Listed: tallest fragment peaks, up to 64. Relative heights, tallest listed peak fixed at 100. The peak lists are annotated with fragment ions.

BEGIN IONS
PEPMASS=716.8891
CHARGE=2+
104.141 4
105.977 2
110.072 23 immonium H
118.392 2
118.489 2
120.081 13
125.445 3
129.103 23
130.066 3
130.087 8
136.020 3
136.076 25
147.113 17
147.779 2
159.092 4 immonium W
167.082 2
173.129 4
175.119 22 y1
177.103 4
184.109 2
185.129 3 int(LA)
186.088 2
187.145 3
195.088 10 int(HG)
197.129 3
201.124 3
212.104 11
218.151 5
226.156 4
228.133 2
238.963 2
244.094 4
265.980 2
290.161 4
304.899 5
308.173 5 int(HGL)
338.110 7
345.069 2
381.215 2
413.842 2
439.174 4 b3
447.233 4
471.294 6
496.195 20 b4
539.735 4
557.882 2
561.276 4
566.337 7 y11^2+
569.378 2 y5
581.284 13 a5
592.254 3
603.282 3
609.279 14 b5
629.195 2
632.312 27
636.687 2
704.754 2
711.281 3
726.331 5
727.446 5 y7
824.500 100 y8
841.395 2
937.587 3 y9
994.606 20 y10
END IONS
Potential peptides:
#1 WDHGLPSAPLLAR (confidence 99%)
Calculated monoisotopic mass: 1431.7623 Da
Precursor error: +1.0 ppm
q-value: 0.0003
Precursor neutral mass: 1431.764 Da
Order not fixed by the main ion series: W1-D2, S7-A8, P9-A12

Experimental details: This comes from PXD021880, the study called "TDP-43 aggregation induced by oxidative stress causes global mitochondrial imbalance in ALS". In terms of species, the sample is from Mus musculus. The proteins were cleaved with trypsin. The mass spectrometer used for acquisition was Q Exactive HF. Charge deconvolution was applied to those fragments whose charge was readable.